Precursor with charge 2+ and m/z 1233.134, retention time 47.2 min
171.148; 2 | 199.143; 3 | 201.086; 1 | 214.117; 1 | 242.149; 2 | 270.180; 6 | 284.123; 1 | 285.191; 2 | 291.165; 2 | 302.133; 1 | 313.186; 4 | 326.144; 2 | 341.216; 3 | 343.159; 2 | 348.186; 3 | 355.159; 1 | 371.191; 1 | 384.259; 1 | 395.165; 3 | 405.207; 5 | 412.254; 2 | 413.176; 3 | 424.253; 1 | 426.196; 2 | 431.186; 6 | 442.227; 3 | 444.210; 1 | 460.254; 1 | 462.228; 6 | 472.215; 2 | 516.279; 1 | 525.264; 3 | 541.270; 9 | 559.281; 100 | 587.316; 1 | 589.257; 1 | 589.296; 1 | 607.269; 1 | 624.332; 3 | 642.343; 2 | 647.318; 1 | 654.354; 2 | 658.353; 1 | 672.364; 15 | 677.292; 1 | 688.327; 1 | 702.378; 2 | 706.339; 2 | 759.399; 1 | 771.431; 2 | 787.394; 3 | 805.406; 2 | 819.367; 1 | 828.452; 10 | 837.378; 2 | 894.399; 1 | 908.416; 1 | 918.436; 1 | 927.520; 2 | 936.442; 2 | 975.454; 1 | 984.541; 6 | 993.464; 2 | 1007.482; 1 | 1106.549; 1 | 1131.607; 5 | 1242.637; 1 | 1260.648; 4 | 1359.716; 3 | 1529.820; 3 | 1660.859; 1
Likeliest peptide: VVAAAETYMGLVEFGVGVIPGGGGSK, 99%
Formula: C111H177N27O34S
Theoretical neutral mass: 2464.2672 Da
Protein: 3-hydroxyacyl-CoA dehydrogenase, NAD-binding (Fjoh_4753, A5FAL7)
Species: Flavobacterium johnsoniae
Labelled peaks:
171.148: a2
199.143: b2
201.086: AE internal
214.117: AAA internal
242.149: VAA internal
270.180: b3
284.123: AET-H2O internal
291.165: y3
302.133: AET internal
313.186: VAAA internal
326.144: PGGGG internal
341.216: b4
343.159: AAAE internal
348.186: y4
384.259: a5
405.207: y5
412.254: b5
413.176: PGGGGS internal
462.228: y6
541.270: y7-H2O
559.281: y7
624.332: b7-H2O
642.343: b7
654.354: y8-H2O
672.364: y8
771.431: y9
787.394: b8-H2O
805.406: b8
828.452: y10
918.436: b9-H2O
927.520: y11
936.442: b9
975.454: b10-H2O
984.541: y12
993.464: b10
1106.549: b11
1131.607: y13
1242.637: y14-H2O
1260.648: y14
1359.716: y15
1529.820: y17
1660.859: y18

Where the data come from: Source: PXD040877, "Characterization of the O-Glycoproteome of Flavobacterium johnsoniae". Sample origin: Flavobacterium johnsoniae UW101. Digestion enzyme: trypsin. Instrument: Orbitrap Fusion Lumos.